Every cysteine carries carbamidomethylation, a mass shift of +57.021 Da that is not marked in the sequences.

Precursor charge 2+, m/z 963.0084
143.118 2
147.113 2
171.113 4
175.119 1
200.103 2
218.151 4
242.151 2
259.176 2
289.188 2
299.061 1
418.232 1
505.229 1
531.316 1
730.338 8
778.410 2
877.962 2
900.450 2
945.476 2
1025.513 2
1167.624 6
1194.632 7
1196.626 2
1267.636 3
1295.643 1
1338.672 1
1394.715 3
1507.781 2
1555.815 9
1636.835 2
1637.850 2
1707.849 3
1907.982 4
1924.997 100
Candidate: AVAQPGGSVRDEQVIEAAK (99%)
Modified residues: none; Protein match: Bifunctional purine biosynthesis protein PurH (purH, A0ABY3Z526); Neutral mass: 1924.002 Da; Residues whose order the peaks leave open: A1-V2, P5-Q13
Annotation:
143.118 2 a2
147.113 2 y1
171.113 4 b2
175.119 1 none
200.103 2 none
218.151 4 y2
242.151 2 b3
259.176 2 none
289.188 2 y3
299.061 1 none
418.232 1 y4
505.229 1 none
531.316 1 y5
730.338 8 none
778.410 2 y15^2+
877.962 2 y17^2+
900.450 2 none
945.476 2 none
1025.513 2 none
1167.624 6 none
1194.632 7 none
1196.626 2 none
1267.636 3 none
1295.643 1 b13
1338.672 1 none
1394.715 3 b14
1507.781 2 b15
1555.815 9 y15
1636.835 2 b16
1637.850 2 b16 13C
1707.849 3 none
1907.982 4 none
1924.997 100 none

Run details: The origin of the sample is Streptomyces rimosus subsp. rimosus. Recorded for this sample: material: cells. Digestion: trypsin. Tandem mass spectra were obtained on Q Exactive HF. Fragments with a clear isotope pattern were recalculated as singly charged ions.